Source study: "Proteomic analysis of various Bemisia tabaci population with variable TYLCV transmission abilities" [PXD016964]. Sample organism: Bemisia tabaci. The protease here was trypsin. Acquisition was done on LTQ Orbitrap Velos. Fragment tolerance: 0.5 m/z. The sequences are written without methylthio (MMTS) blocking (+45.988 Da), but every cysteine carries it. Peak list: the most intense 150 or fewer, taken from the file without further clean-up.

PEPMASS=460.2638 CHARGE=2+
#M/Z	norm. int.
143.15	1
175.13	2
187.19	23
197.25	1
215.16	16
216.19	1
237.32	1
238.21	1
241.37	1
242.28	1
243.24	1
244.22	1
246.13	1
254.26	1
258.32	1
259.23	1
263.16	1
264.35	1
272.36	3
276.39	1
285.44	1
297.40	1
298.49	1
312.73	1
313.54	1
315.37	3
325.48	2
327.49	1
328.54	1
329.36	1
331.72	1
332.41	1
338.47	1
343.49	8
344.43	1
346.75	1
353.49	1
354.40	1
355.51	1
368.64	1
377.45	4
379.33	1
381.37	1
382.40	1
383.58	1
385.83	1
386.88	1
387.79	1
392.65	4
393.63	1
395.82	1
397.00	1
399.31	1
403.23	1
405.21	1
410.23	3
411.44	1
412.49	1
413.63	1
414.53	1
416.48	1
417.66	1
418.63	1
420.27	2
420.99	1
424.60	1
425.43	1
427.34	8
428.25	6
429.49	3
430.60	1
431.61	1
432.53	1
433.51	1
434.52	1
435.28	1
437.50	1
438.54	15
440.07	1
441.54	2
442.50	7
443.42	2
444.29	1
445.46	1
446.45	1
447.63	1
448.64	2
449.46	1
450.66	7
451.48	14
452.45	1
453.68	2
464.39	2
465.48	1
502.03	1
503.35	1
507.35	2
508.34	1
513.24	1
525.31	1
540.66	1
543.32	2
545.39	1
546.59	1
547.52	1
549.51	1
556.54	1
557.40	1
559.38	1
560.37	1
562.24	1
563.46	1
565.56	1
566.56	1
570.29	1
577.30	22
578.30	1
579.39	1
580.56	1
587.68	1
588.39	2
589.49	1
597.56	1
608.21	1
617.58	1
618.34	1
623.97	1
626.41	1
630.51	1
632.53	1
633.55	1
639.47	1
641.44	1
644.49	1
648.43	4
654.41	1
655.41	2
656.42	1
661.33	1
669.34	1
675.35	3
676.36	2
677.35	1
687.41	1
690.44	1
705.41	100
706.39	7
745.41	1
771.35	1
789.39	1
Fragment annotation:
y3: 377.45
y5: 577.30
y6: 648.43
y7: 705.41
b2: 215.16
b3: 272.36
b4: 343.49
b5-H2O: 438.54
a2: 187.19
precursor-H2O^2+: 451.48
y5 isotope: 578.30
y7 isotope: 706.39
Peptide: TLGALSTTR [firm, 99%]
Mods: none
Chemical formula: C38H70N12O14
Mass error: -0.4 ppm
Bonds covered: 4 of 8
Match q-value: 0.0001
From protein: 4-aminobutyrate aminotransferase (BEMITA_LOCUS2165, A0A9P0A3I9)
Position in protein: 230-238
Observed mass: 918.513 Da